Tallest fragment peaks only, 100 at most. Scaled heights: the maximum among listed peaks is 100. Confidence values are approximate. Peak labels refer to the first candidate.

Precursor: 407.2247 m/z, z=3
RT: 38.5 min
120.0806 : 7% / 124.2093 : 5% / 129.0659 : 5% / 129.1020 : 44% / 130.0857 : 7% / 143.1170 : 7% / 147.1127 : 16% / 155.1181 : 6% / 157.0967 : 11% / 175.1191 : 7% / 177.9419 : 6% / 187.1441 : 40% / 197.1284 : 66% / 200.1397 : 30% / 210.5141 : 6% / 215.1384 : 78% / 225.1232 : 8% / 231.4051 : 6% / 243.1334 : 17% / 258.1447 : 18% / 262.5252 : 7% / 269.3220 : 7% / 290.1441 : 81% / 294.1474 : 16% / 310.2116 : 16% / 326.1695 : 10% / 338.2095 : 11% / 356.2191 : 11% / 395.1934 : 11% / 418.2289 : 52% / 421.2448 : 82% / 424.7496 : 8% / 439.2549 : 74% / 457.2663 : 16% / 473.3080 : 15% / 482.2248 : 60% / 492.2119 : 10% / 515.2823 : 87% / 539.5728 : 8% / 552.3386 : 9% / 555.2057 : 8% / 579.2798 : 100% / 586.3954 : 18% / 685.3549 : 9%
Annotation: y1-H2O = 129.10 | y1-NH3 = 130.09 | y1 = 147.11 | a2 = 215.14 | b2-H2O = 225.12 | b2 = 243.13 | y5-CH4SO 2+ = 258.14 | y5 2+ = 290.14 | y2 = 294.15 | b3-H2O = 338.21 | b3 = 356.22 | y3 = 395.19 | y4-CH4SO = 418.23 | b4-H2O = 439.25 | b4 = 457.27 | y4 = 482.22 | y5-CH4SO = 515.28 | b5-H2O = 552.34 | y5 = 579.28
Top candidate: EIITLAPSTM(ox)K [0.99]
PTMs: oxidation on M10
Elemental formula: C53H94N12O18S
Error: -0.6 ppm
Intensity explained: 64%
Bonds covered: 8 of 10
From protein: Beta-actin-like protein 2 (ACTBL2, Q562R1)
Protein's organism: Homo sapiens

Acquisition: In terms of species, the sample is from Homo sapiens. Peptides were produced with trypsin as the protease. Fragment ions were generated by HCD.